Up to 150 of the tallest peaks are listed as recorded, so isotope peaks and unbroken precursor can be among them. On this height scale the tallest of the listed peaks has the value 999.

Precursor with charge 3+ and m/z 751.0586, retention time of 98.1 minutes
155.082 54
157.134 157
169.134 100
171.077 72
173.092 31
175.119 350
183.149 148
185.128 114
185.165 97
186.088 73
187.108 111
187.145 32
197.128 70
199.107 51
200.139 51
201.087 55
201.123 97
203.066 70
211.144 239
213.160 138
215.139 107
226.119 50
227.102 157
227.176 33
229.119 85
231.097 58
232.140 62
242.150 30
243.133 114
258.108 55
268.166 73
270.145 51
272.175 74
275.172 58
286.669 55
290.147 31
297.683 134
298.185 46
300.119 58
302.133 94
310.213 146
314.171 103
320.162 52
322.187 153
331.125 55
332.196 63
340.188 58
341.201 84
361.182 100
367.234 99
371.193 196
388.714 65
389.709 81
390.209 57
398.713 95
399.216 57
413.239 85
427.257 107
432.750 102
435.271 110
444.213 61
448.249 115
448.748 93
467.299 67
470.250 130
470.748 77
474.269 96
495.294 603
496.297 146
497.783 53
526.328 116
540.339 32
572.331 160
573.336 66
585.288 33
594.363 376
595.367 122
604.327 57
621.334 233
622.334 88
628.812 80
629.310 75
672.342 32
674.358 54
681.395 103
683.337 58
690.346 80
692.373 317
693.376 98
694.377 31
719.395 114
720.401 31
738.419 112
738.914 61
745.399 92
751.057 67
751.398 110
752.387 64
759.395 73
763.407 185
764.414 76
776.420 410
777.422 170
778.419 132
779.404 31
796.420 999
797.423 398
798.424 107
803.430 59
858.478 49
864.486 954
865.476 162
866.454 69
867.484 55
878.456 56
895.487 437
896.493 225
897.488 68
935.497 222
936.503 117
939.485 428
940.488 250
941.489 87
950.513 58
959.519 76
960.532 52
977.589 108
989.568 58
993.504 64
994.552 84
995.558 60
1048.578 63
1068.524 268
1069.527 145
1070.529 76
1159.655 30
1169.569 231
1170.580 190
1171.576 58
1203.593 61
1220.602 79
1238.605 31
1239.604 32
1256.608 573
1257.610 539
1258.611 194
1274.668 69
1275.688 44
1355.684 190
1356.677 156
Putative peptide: LEQVGYLSSPEIATAAFLADR 99%
Elemental formula: C101H159N25O33 | Error: +0.3 ppm | Matched intensity: 16% | Bonds covered: 14 of 20 | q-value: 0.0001 | From protein: ATPase, AAA family (MXAN_2989, Q1D825)
Peak labels: y1 (175.119), y2 (290.147), y3 (361.182), y4 (474.269), y5 (621.334), y6 (692.373), y7 (763.407), y9 (935.497), y10 (1048.578), y12 (1274.668), b2 (243.133), b3 (371.193), b6 (690.346), b7 (803.430), b11 (1203.593), y6-H2O (674.358), y7-H2O (745.399), b6-H2O (672.342), a2 (215.139), parent+++ (751.057), y5 M+1 (622.334), y6 M+1 (693.376), y6 M+2 (694.377), parent+++ M+1 (751.398), y7 M+1 (764.414), y9 M+1 (936.503)

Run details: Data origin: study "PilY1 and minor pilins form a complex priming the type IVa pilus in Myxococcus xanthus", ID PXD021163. Sample origin: Myxococcus xanthus DK 1622. Proteolysis: trypsin. Analysis was carried out on Q Exactive.